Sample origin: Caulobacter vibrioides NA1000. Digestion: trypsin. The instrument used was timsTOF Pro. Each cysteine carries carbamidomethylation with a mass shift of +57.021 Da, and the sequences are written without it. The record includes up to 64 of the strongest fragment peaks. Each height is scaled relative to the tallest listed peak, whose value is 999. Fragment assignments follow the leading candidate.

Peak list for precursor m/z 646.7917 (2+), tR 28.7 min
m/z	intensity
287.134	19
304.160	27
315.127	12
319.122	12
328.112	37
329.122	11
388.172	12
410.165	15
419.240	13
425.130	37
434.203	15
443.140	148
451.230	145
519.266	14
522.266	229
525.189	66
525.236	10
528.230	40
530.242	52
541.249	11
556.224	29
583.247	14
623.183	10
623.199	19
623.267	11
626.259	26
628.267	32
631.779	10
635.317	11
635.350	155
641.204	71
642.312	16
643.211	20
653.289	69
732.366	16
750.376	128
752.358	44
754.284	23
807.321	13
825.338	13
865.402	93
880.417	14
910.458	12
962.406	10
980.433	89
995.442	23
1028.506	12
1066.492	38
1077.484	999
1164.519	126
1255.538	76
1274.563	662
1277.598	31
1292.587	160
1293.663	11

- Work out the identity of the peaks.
  304.160 → y(2)
451.230 → y(3)
522.266 → y(4)
635.350 → y(5)
750.376 → y(6)
865.402 → y(7)
980.433 → y(8)
1077.484 → y(9)
1164.519 → y(10)
287.134 → y(2)-NH3
434.203 → y(3)-NH3
732.366 → y(6)-H2O
530.242 → y(9)-H2O^2
410.165 → b(4)-H2O
525.189 → b(5)-H2O
641.204 → b(6)-NH3
754.284 → b(7)-NH3
328.112 → PDD internal
443.140 → PDDD internal
556.224 → PDDDL internal

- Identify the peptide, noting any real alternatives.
  QSPDDDLAFER, 99%

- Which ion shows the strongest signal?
  The ion observed at m/z 1077.484 is y(9). It represents the last 9 residues (PDDDLAFER), charge 1+.

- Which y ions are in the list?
  y2, y3, y4, y5, y6, y7, y8, y9 and y10.

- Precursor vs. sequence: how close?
  The calculated m/z comes out at 646.7913, for an error of +0.6 ppm.